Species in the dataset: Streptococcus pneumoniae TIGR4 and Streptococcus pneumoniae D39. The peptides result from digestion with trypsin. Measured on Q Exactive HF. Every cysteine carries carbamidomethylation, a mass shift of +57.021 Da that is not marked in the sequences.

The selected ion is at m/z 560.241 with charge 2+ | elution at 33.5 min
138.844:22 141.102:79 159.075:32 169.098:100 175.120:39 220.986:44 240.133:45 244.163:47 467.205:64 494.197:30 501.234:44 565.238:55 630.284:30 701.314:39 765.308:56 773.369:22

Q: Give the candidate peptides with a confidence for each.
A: GEPAAEAGM[Oxidation]DR (confident)

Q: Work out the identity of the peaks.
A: 159.075 = a2, 175.120 = y1, 240.133 = internal PAA, 467.205 = y9++, 494.197 = y4, 501.234 = y5-CH4SO, 565.238 = y5, 701.314 = y7-CH4SO, 765.308 = y7